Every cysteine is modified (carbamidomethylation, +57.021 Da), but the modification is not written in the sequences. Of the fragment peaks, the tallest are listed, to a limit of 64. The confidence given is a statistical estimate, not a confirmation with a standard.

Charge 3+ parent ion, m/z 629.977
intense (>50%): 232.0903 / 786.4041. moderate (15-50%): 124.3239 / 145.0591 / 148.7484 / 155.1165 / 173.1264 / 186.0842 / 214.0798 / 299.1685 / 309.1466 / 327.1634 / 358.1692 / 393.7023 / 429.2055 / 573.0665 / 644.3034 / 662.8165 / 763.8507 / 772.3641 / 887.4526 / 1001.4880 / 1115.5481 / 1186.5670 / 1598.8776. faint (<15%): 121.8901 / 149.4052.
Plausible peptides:
* SGSIGGAATANNTPEEQRK, probability 90%
Modified residues: none
Share of listed intensity explained: 72%
Bonds covered: 9 of 18
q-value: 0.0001
Residues the ladder does not order: S1-G2, G5-A8, P14-K19
Fragment assignments: y6 786.4041, y6++ 393.7023, y7 887.4526, y8 1001.4880, y9 1115.5481, y10 1186.5670, y11++ 644.3034, y15++ 772.3641, b2 145.0591, b3 232.0903, y15-NH3++ 763.8507, b3-H2O 214.0798, b4-H2O 327.1634, int AN 186.0842, int IGGA 299.1685, int ATAN 358.1692

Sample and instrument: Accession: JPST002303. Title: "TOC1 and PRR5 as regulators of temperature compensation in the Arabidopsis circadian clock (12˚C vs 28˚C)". The origin of the sample is Arabidopsis thaliana. Peptides were generated by digestion with trypsin. The measurements used Orbitrap Exploris 480 as the mass spectrometer and HCD for fragmentation.